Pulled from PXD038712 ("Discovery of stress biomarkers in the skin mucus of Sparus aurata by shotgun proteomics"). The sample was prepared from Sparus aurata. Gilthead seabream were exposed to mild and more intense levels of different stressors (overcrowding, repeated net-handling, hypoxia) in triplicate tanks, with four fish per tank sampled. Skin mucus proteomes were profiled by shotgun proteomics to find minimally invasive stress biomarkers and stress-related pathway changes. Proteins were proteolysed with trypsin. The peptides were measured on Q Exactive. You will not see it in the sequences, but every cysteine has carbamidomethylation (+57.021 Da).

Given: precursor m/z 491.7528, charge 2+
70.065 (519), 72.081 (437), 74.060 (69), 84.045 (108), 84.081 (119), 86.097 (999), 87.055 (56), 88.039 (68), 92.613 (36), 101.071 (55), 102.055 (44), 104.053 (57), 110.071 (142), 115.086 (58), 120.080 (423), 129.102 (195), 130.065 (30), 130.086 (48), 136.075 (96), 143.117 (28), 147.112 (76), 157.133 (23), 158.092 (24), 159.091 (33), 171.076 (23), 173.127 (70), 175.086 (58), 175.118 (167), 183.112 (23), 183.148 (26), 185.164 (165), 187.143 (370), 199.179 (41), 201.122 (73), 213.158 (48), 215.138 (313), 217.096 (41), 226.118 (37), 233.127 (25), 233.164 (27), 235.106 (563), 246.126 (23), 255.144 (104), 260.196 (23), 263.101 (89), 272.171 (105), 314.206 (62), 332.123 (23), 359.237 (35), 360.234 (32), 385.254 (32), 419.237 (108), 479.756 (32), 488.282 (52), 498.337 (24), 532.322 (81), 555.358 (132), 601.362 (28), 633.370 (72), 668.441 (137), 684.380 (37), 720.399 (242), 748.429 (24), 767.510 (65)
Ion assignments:
y1 +R	175.118
y2 +P	272.171
y3 +F	419.237
y4 +L	532.322
y5 +T	633.370
y6 +S	720.399
b2 +DF	263.101
y1-NH3	158.092
y2-NH3	255.144
b3-H2O	332.123
a1	88.039
a2	235.106
int TL-CO	187.143
int TL	215.138
imm(P)	70.065
imm(T)	74.060
imm(L/I)	86.097
imm(F)	120.080
Candidate sequences:
- DFSTLFPR | 99%
Modified residues: none
Calculated mass: 981.4920 Da
Taxon: Sparus aurata
Precursor neutral mass: 981.491 Da